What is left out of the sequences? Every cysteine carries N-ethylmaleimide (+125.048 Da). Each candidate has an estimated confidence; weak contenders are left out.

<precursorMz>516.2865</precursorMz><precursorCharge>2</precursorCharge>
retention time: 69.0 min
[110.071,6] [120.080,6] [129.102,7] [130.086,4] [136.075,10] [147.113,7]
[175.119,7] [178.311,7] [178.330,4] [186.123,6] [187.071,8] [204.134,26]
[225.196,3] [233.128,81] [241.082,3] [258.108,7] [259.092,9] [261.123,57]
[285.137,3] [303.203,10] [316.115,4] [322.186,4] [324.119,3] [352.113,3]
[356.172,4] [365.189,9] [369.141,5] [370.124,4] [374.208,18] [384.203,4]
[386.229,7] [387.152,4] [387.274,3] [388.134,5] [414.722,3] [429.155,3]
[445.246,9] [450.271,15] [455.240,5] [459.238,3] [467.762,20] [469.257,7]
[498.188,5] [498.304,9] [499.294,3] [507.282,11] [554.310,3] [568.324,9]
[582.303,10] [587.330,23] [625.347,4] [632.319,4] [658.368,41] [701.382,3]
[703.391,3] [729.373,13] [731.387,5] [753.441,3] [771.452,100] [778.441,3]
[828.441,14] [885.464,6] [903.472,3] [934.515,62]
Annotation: 110.071: imm H | 120.080: imm F | 129.102: y1-H2O | 130.086: y1-NH3 | 136.075: imm Y | 147.113: y1 | 186.123: y2-H2O | 204.134: y2 | 233.128: a2 | 261.123: b2 | 285.137: int(HF) | 303.203: y3 | 322.186: int(LAH) | 356.172: int(AHF) | 365.189: b6^2 | 374.208: b3 | 384.203: int(HFV) | 386.229: y7^2 | 414.722: b7^2 | 445.246: b4 | 450.271: y4 | 455.240: int(AHFV) | 467.762: y8^2 | 469.257: int(LAHF) | 507.282: prec-H2O^2 | 554.310: a5 | 582.303: b5 | 587.330: y5 | 658.368: y6 | 701.382: a6 | 729.373: b6 | 771.452: y7 | 828.441: b7 | 885.464: b8 | 934.515: y8
Likeliest peptide: PYLAHFVGK
Assignment confidence: near certain, 99%
Calculated monoisotopic mass: 1030.5600 Da
Intensity explained: 82%
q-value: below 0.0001
Observed mass: 1030.558 Da
Residues whose order the peaks leave open: none

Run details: Species listed for the study: Yarrowia lipolytica and Rhodotorula toruloides. Experimental condition: strain: IFO0880; material: cells; method: label-free data-dependent acquisition, Orbitrap Fusion Lumos. Digested with trypsin. Fragmentation | HCD.